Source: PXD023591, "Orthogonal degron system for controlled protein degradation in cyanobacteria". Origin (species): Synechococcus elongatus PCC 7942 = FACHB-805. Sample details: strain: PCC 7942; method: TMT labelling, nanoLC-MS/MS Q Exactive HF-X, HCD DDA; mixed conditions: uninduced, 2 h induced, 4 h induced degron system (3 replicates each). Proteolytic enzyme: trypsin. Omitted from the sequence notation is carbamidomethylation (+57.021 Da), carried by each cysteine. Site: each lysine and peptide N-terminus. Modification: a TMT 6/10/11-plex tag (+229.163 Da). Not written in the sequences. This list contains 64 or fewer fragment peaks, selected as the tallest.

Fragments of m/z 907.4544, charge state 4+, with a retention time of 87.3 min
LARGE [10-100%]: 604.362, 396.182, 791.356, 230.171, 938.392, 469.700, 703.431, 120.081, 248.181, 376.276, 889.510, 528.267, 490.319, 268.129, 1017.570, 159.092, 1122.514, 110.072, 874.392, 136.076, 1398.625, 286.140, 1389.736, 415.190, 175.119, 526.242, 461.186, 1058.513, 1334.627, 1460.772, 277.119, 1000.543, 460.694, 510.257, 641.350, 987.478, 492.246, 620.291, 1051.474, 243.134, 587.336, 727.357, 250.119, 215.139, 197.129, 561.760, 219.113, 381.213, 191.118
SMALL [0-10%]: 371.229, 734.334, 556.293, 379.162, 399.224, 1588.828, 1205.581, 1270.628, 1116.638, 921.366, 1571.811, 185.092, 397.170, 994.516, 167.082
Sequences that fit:
#1 M(ox)GADNGM(ox)LAFEPSTIEIQAGDTVQWVNNK (firm)
Precursor mass error: +2.4 ppm
Explained intensity: 72%
Cleavages seen: 17 of 28
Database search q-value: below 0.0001
Protein match: Plastocyanin (petE, P55020)
Taxon: Synechococcus elongatus
Observed mass: 3625.788 Da
Order not shown by the fragments: M1-D4, F10-E11, P12-I17, G20-T22
Peak identities: 376.276 = y_1; 490.319 = y_2; 604.362 = y_3; 703.431 = y_4; 889.510 = y_5; 1017.570 = y_6; 1116.638 = y_7; 1389.736 = y_10; 1460.772 = y_11; 1588.828 = y_12; 620.291 = b_4; 734.334 = b_5; 791.356 = b_6; 938.392 = b_7; 1051.474 = b_8; 1122.514 = b_9; 1398.625 = b_11; 587.336 = y_3-NH3; 1000.543 = y_6-NH3; 1571.811 = y_12-NH3; 556.293 = b_4-CH4SO; 727.357 = b_6-CH4SO; 874.392 = b_7-CH4SO; 921.366 = b_7-NH3; 987.478 = b_8-CH4SO; 1058.513 = b_9-CH4SO; 1205.581 = b_10-CH4SO; 1334.627 = b_11-CH4SO; 167.082 = PS-H2O internal; 185.092 = PS internal; 191.118 = AF-CO internal; 197.129 = TI-H2O internal; 215.139 = TI internal; 219.113 = AF internal; 243.134 = IE internal; 268.129 = PST-H2O internal; 277.119 = FE internal; 286.140 = PST internal; 399.224 = PSTI internal; 528.267 = PSTIE internal; 641.350 = PSTIEI internal; 120.081 = imm(F); 159.092 = imm(W); 230.171 = intact tag